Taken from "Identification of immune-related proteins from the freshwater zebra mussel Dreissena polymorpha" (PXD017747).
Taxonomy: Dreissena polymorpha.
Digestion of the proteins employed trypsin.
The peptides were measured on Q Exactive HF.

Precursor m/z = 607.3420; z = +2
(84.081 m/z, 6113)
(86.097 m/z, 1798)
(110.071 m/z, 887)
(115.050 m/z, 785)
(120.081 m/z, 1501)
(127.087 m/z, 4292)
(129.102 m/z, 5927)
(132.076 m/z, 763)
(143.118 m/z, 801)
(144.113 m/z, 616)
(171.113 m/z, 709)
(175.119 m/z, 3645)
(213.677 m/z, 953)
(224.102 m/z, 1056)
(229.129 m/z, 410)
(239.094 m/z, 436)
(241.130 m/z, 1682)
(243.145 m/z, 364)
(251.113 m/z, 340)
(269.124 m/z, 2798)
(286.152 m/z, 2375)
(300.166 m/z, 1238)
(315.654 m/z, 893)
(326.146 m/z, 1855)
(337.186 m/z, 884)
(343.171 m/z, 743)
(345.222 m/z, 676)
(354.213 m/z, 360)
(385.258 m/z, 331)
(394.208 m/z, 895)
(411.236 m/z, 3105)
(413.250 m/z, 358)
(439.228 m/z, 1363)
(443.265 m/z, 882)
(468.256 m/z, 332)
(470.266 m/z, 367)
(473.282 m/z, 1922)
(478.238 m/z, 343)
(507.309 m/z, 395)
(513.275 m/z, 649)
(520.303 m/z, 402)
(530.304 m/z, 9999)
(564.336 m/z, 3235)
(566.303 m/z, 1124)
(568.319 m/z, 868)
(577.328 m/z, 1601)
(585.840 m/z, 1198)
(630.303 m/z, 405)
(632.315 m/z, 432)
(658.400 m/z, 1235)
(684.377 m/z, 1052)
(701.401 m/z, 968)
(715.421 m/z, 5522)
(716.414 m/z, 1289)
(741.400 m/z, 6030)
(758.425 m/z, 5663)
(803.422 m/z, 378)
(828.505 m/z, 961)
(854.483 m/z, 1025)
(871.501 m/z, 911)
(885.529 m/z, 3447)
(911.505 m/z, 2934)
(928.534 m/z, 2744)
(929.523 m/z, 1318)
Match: not identified
Observed mass: 1212.669 Da